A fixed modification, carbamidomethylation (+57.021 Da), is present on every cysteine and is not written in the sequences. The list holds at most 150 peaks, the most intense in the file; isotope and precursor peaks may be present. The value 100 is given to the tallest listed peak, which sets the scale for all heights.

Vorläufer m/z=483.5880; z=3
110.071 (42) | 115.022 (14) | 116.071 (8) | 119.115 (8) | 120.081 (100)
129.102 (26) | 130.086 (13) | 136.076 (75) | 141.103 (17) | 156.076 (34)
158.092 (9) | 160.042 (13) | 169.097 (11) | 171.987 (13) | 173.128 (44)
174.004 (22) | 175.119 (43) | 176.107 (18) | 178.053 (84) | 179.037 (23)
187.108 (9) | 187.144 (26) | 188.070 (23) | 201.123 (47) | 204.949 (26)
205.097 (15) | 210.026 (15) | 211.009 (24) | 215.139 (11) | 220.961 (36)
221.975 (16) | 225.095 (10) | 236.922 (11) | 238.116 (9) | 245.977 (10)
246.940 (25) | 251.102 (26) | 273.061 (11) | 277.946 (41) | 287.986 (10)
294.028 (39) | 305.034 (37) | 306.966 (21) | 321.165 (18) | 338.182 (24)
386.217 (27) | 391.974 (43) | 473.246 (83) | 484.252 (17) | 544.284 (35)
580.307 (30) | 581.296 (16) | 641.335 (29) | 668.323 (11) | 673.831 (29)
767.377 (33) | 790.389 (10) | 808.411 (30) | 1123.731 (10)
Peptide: LSHLELDPASGGPR
Probability correct: 0.99
Alternatives: none
Mods: none; Elemental formula: C62H101N19O21; Theoretical neutral mass: 1447.7419 Da; Intensity explained: 28%; Observed mass: 1447.742 Da; Order not shown by the fragments: L1-S2, L4-E5, L6-D7, G11-P13
What each peak is: 175.12 y1, 386.22 y4, 473.25 y5, 544.28 y6, 641.34 y7, 201.12 b2, 338.18 b3, 580.31 b5, 808.41 b7, 158.09 y1-NH3, 173.13 a2, 110.07 imm H

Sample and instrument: The digest was prepared with trypsin. For these measurements the instrument was Orbitrap Fusion. These are deconvoluted peaks, so an ion of higher charge, the precursor included, can appear at its 1+ m/z.